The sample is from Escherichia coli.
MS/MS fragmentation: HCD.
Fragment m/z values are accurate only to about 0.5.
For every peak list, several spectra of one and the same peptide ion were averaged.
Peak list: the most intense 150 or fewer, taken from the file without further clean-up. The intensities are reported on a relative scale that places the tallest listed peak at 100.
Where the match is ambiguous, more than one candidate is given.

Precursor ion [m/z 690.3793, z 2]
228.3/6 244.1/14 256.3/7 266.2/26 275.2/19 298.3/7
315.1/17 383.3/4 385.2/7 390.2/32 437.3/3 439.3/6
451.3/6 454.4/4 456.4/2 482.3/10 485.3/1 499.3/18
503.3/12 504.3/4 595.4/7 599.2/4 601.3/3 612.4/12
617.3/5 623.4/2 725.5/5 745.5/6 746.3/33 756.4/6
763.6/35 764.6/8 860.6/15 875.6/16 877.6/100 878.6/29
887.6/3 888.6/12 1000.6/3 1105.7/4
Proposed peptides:
1. Q(pyro)YDINEAIAL(+6)LK 0.90
Modifications: cyclisation to pyroglutamate on Q1 and a heavy SILAC label on L10; Formula: C57[13C]6H100N14O20; Explained intensity: 61%; Cleavages seen: 5 of 11; Protein: Large ribosomal subunit protein uL1 (rplA, P0A7L0); Protein positions: 20-31; Organism: Escherichia coli; Residues whose order the peaks leave open: Q1-Y2, A7-K12
Fragment annotation: 877.6 -> y8, 763.6 -> y7, 746.3 -> b6, 390.2 -> b3, 878.6 -> y8 isotope, 275.2 -> b2, 860.6 -> y8-NH3, 503.3 -> b4, 764.6 -> y7 isotope, 745.5 -> y7-H2O, 439.3 -> y8++, 617.3 -> b5, 1105.7 -> y10, 599.2 -> b5-H2O, 504.3 -> b4 isotope, 485.3 -> b4-H2O